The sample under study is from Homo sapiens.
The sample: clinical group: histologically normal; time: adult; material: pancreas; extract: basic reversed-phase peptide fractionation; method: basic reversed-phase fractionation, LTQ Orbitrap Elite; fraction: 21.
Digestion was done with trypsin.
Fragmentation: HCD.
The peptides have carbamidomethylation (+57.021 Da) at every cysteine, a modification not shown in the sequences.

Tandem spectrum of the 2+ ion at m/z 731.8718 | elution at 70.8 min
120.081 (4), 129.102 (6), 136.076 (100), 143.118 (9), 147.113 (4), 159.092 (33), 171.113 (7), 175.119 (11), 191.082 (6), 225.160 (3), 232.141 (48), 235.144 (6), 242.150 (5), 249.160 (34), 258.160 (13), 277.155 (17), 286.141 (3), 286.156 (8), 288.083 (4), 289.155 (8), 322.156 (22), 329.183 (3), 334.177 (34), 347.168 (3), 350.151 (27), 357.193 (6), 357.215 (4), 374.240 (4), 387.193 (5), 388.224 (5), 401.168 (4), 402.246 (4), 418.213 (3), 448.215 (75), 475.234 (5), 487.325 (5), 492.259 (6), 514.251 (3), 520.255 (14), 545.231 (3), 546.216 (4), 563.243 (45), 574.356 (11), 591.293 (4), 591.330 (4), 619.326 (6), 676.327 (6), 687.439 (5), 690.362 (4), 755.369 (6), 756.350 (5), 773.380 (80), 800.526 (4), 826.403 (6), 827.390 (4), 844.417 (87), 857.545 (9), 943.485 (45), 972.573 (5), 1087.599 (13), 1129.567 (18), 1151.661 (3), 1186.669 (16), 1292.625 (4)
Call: GLYWVAPLN[Deamidated]TDGR
Estimated probability: 99%
PTMs: deamidation on N9
Molecular formula: C67H99N17O20
Intensity explained: 83%
Backbone bonds with an ion: 11 of 12
Source protein: Olfactomedin-4 (OLFM4, Q6UX06)
Residues: 286-298
Taxon: Homo sapiens
Neutral mass: 1461.729 Da
Order not shown by the fragments: G1-L2
Annotated peaks: Y immonium = 136.076, y8 = 844.417, y7 = 773.380, y4 = 448.215, y2 = 232.141, y5 = 563.243, y9 = 943.485, internal LY-CO = 249.160, b3 = 334.177, W immonium = 159.092, internal YW = 350.151, internal YW-CO = 322.156, y10 = 1129.567, internal LY = 277.155, b4 = 520.255, internal WV-CO = 258.160, y1 = 175.119, a2 = 143.118, internal WV = 286.156, b2 = 171.113, y6 = 676.327, internal WVA = 357.193, b5 = 619.326, y7-H2O = 755.369, a4 = 492.259, y8-H2O = 826.403, y7-NH3 = 756.350, y7 2+ = 387.193, y5-NH3 = 546.216, b6 = 690.362, y8-NH3 = 827.390, a5 = 591.330, y11 = 1292.625, y5-H2O = 545.231, y3 = 347.168